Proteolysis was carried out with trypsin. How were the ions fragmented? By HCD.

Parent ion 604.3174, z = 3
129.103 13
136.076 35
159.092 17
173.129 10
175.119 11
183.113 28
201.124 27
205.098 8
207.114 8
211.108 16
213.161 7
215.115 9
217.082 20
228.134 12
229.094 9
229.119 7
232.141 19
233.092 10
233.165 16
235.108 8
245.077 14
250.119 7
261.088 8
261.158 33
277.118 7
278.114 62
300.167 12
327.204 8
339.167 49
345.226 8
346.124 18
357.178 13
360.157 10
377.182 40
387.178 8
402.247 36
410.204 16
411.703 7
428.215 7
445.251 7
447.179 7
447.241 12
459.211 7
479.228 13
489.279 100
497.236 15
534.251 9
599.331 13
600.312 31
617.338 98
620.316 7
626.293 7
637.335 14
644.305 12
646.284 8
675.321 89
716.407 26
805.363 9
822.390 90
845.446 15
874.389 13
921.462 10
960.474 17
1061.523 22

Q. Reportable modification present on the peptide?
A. No modifications to list.

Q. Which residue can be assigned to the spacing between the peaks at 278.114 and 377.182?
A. The match is valine (V): gap 99.068, residue mass 99.068.

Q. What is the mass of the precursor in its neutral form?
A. Applying (m/z − 1.00728) × 3 yields 1809.930 Da.

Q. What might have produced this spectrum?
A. YNVLFITDEVQSGLGR (prob. 99%)

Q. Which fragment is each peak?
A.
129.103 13 none
136.076 35 imm. Y
159.092 17 none
173.129 10 none
175.119 11 y1+
183.113 28 none
201.124 27 none
205.098 8 none
207.114 8 none
211.108 16 none
213.161 7 int(VL)
215.115 9 y2-NH3+
217.082 20 int(TD)
228.134 12 int(VQ)
229.094 9 none
229.119 7 none
232.141 19 y2+
233.092 10 none
233.165 16 none
235.108 8 none
245.077 14 int(DE)
250.119 7 a2+
261.088 8 b2-NH3+
261.158 33 none
277.118 7 none
278.114 62 b2+
300.167 12 y6-H2O++
327.204 8 int(NVL)
339.167 49 none
345.226 8 y3+
346.124 18 int(TDE)
357.178 13 none
360.157 10 b3-NH3+
377.182 40 b3+
387.178 8 none
402.247 36 y4+
410.204 16 none
411.703 7 none
428.215 7 none
445.251 7 none
447.179 7 none
447.241 12 none
459.211 7 int(ITDE)
479.228 13 none
489.279 100 y5+
497.236 15 none
534.251 9 none
599.331 13 y6-H2O+
600.312 31 y6-NH3+
617.338 98 y6+
620.316 7 none
626.293 7 none
637.335 14 b5+
644.305 12 none
646.284 8 none
675.321 89 none
716.407 26 y7+
805.363 9 none
822.390 90 none
845.446 15 y8+
874.389 13 none
921.462 10 none
960.474 17 y9+
1061.523 22 y10+
Probably co-isolated: EVQASFETVFGGNWNK (3+), giving b2+ 229.119 | y2+ 261.158 | b3+ 357.178 | b4+ 428.215 | y6+ 675.321 | y7+ 822.390 | y8+ 921.462